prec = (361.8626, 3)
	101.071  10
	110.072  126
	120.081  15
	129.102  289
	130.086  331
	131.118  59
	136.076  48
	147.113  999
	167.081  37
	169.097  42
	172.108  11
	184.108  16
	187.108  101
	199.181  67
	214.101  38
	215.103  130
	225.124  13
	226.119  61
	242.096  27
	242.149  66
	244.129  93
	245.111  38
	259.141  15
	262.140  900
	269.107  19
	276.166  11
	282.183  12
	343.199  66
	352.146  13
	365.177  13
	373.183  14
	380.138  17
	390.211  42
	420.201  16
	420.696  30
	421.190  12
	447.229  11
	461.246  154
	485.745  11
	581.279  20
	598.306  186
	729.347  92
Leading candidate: ILQMHANSR(+14.02), highly likely, 90%
Modifications: methylation on R9
Elemental formula: C45H78N16O13S
Monoisotopic mass: 1082.5655 Da
Backbone bonds with an ion: 6 of 8
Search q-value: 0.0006
From protein: Elongation factor G (fusA, P80868)
Position in protein: 354-362
Organism: Bacillus subtilis
Measured neutral mass: 1082.566 Da
Annotation:
276.166	y2+
390.211	y3+
461.246	y4+
598.306	y5+
729.347	y6+
365.177	y6++
485.745	y8++
172.108	y1-NH3+
259.141	y2-NH3+
373.183	y3-NH3+
581.279	y5-NH3+
420.201	y7-H2O++
420.696	y7-NH3++
199.181	a2+
101.071	imm Q
110.072	imm H

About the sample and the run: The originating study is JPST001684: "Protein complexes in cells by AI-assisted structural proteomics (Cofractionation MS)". Species of origin: Bacillus subtilis subsp. subtilis str. 168. Conditions of this sample: strain: 168. Enzymatic digestion was performed using trypsin. Instrument | Q Exactive.